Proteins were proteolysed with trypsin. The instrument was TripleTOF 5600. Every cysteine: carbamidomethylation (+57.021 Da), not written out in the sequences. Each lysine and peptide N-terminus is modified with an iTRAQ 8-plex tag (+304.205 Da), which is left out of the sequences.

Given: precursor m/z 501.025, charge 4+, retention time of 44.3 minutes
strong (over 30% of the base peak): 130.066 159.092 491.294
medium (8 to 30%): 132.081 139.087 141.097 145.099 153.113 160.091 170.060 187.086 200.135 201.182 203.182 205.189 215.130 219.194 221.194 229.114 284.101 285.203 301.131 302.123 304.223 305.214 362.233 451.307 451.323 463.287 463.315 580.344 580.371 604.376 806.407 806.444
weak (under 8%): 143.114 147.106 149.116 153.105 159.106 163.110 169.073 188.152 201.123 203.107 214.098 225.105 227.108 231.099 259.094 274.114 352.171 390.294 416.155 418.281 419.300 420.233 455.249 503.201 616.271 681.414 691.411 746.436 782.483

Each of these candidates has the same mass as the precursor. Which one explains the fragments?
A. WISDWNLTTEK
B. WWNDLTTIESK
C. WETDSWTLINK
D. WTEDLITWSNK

A; WISDWNLTTEK. Matched b and y ions per candidate: 7 for A, 2 for B, 2 for C and 2 for D.

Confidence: 99%
Annotated peaks: Imm-W = 159.09, b1 = 491.29, whole tag = 305.21, y1 = 451.32, b2 = 604.38, b4 = 806.44, y2 = 580.37, b3 = 691.41, y3 = 681.41